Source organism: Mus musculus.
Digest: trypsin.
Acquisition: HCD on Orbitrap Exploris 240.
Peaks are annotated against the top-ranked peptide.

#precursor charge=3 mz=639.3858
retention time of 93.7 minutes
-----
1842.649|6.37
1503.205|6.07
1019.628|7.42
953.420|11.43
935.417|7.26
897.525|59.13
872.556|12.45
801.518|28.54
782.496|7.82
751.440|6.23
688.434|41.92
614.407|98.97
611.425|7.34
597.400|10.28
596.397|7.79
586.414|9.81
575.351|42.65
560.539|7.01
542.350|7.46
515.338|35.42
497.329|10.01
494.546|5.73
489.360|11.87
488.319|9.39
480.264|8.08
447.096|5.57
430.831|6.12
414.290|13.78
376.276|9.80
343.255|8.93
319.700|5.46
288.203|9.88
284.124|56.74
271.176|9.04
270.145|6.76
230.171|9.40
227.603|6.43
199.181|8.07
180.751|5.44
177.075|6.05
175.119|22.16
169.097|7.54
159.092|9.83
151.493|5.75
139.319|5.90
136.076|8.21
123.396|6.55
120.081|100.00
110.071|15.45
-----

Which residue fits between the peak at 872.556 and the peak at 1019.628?
A residue mass of 147.068, that of phenylalanine (F), matches the observed gap of 147.072.

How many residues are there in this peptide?
16 amino acid residues.

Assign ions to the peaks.
y1 at 175.119; y2 at 288.203; y4 at 488.319; y5 at 575.351; y6 at 688.434; y7 at 801.518; y8 at 872.556; y9 at 1019.628; b1 at 343.255; b2 at 414.290; b3 at 515.338; b4 at 614.407; b6 at 782.496; b7 at 897.525; y2-17 at 271.176; b3-18 at 497.329; b4-18 at 596.397; a4 at 586.414; PA internal at 169.097; PAD internal at 284.124; imm. F at 120.081; tag ion at 230.171

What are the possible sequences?
[+229.1629]-LATVPADFALLSSLLR 99%

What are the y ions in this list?
y1, y2, y4, y5, y6, y7, y8 and y9.